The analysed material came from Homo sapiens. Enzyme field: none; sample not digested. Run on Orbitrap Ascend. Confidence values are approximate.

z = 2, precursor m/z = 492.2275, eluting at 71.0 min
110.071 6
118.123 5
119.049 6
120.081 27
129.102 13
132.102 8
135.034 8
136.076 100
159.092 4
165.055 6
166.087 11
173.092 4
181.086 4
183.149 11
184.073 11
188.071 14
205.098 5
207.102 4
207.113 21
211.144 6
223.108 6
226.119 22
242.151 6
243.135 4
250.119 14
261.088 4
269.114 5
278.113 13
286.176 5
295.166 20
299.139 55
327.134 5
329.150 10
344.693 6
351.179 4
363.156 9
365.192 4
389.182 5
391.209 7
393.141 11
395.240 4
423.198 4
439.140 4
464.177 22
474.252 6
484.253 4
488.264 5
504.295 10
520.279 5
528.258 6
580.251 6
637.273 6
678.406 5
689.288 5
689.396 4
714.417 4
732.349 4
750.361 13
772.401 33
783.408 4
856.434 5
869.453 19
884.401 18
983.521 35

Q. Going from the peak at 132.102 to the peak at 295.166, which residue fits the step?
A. Subtraction gives 163.064, which matches the residue mass of tyrosine (Y) (163.063).

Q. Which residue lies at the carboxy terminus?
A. The residue is leucine or isoleucine (L/I).

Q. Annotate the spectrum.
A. [(132.102, "y1"), (295.166, "y2"), (520.279, "y4"), (278.113, "b2"), (393.141, "b3"), (464.177, "b4"), (689.288, "b6"), (261.088, "b2-17"), (250.119, "a2"), (389.182, "PQY internal"), (136.076, "immonium Y")]

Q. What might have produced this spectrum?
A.
- NYDAPQYL (98%)

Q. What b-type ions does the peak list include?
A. b2, b3, b4 and b6.

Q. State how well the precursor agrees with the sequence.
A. m/z (calc) = 492.2271; error = +0.8 ppm.

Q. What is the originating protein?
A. ATP-dependent RNA helicase DDX51 (DDX51, Q8N8A6), residues 579 to 586.